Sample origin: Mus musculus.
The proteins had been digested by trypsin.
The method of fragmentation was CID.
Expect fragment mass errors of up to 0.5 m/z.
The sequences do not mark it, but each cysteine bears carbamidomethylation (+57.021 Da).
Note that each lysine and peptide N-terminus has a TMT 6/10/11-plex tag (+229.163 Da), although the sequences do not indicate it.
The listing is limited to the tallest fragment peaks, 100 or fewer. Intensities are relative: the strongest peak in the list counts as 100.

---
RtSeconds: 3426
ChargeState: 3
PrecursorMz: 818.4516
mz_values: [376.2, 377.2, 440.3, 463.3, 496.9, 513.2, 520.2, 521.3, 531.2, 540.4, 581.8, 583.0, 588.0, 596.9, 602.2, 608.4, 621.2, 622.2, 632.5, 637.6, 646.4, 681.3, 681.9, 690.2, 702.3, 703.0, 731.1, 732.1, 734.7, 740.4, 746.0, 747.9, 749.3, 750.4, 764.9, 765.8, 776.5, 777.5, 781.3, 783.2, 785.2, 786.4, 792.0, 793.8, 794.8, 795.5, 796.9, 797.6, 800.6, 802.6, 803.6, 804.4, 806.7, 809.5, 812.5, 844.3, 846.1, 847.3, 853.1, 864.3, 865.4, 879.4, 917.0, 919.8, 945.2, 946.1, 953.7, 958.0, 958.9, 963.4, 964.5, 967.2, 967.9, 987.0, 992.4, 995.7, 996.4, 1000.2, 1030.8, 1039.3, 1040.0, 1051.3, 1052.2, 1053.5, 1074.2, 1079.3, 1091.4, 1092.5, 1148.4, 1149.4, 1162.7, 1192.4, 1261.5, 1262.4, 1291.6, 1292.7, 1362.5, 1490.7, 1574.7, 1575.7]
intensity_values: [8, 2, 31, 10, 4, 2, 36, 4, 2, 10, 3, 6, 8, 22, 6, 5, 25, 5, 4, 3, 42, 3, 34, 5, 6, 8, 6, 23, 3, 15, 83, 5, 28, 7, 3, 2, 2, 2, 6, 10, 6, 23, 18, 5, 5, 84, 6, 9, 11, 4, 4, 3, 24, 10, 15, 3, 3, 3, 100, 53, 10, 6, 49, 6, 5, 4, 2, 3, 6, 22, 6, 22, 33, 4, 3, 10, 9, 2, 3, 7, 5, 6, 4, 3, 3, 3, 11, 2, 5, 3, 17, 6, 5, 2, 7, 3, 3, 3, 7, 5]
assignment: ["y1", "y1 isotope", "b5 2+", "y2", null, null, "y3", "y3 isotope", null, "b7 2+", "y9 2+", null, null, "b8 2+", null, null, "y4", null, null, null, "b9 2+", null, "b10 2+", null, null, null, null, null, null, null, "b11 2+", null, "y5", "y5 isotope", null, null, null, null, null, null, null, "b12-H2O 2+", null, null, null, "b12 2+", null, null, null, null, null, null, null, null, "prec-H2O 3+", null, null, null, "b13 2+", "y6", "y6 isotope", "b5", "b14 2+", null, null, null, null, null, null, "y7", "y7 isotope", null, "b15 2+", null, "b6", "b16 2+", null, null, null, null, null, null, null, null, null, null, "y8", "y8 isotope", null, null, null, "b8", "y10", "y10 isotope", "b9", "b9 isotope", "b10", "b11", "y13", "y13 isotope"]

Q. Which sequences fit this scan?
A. RQSYDISIVAQVDQTGSK
Posterior probability: 0.99
Could also be: none close

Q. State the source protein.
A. Histone-arginine methyltransferase CARM1 (Carm1, Q9WVG6), residues 446 to 463.

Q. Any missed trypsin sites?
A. 1 found, after R1.

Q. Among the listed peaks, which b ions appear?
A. b5, b6, b7, b8, b9, b10, b11, b12, b13, b14, b15 and b16.

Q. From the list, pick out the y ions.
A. y1, y2, y3, y4, y5, y6, y7, y8, y9, y10 and y13.